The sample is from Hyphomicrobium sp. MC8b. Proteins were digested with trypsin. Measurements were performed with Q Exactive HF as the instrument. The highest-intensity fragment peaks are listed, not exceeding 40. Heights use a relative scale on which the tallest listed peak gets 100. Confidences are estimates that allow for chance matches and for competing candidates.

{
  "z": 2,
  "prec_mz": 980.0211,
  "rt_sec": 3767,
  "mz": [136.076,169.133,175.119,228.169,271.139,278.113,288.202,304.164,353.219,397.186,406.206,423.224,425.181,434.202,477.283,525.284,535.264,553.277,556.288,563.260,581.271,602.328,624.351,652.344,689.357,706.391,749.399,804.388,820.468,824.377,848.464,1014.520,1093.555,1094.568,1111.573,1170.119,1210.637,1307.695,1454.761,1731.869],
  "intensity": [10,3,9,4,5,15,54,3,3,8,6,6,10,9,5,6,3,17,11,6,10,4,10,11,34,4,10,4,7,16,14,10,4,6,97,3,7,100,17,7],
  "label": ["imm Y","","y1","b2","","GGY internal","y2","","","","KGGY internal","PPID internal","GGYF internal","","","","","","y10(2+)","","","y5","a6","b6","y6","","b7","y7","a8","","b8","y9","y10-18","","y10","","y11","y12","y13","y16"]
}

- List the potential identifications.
  * VKGGYFPVPPIDSAQDIR (0.99)

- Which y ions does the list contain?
  y1, y2, y5, y6, y7, y9, y10, y11, y12, y13 and y16.

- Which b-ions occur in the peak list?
  b2, b6, b7 and b8.

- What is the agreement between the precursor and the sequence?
  The error is +0.8 ppm, given a calculated m/z of 980.0204.